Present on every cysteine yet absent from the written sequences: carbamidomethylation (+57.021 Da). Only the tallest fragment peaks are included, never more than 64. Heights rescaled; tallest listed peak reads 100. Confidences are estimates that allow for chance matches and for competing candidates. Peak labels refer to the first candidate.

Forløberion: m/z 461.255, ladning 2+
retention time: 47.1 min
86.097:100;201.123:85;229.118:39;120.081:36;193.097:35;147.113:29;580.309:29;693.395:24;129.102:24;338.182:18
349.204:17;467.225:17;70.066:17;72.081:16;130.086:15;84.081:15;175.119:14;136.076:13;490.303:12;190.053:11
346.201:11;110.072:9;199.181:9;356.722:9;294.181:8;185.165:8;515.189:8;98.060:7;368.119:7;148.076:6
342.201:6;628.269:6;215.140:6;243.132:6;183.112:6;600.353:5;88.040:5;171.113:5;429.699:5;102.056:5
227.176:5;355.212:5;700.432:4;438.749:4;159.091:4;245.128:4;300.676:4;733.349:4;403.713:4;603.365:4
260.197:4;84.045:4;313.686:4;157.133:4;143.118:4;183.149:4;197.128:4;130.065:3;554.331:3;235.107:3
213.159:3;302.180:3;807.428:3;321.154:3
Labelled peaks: 175.119 is y1; 338.182 is y2; 467.225 is y3; 580.309 is y4; 693.395 is y5; 229.118 is b2; 342.201 is b3; 321.154 is y2-NH3; 88.040 is a1; 201.123 is a2; 199.181 is int LL-CO; 215.140 is int LE-CO; 227.176 is int LL; 243.132 is int LE; 84.045 is immonium E-H2O; 86.097 is immonium L/I; 102.056 is immonium E; 136.076 is immonium Y
Best candidate: DLLLEYR
Est. probability: 0.98
Alternatives: none in contention
Modified residues: none | Elemental formula: C42H68N10O13 | Monoisotopic mass: 920.4967 Da | Cleavages seen: 5 of 6 | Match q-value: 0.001 | Protein: Protein kinase domain-containing protein (PSYICH_LOCUS14906, A0A9P0DDH7) | Residues: 306-312 | Species: Psylliodes chrysocephalus | Precursor neutral mass: 920.495 Da

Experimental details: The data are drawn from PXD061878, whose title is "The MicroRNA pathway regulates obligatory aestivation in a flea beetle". The sample was obtained from Psylliodes chrysocephalus. The sample: material: whole body, adult females (pool of 4). Proteins were digested with trypsin. Spectra were recorded on Q Exactive using HCD fragmentation.